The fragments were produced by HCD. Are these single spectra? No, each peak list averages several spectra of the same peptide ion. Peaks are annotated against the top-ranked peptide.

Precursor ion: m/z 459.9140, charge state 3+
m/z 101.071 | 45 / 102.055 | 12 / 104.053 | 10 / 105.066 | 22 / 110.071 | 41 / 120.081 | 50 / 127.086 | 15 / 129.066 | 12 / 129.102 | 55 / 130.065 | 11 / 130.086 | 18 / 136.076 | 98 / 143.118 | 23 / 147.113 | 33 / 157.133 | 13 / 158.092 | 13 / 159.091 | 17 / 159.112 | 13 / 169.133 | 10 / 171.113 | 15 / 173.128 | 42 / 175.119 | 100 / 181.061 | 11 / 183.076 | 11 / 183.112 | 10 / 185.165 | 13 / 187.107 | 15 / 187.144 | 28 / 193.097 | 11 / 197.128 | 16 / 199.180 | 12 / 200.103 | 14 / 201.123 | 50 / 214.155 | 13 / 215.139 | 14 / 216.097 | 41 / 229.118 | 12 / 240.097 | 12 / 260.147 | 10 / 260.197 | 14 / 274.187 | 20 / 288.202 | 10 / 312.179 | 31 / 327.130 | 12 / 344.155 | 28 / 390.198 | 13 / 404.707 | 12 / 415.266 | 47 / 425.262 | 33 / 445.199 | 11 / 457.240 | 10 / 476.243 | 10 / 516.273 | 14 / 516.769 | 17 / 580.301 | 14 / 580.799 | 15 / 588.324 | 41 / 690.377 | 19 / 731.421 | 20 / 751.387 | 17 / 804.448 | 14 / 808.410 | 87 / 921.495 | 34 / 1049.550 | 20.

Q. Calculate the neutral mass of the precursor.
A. 1376.720 Da, found by subtracting 1.00728 from the m/z and multiplying the difference by 3.

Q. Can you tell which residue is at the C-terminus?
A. Arginine (R)

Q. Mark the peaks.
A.
Imm-Q 101.071
Imm-H 110.071
Imm-Y 136.076
internal IG-CO 143.118
y1-NH3 158.092
internal IG 171.113
a2 173.128
y1 175.119
b2-H2O 183.112
b2 201.123
internal SQ 216.097
y2 312.179
internal YY 327.130
internal SQQ 344.155
y6++ 404.707
y3 425.262
b4 457.240
y8-NH3++ 516.769
y9-NH3++ 580.799
y4 588.324
y5 751.387
y6 808.410
y7 921.495
y8 1049.550

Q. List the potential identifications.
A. ISQQIGYYLHR
Assignment confidence: 0.99

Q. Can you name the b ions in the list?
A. b2 and b4.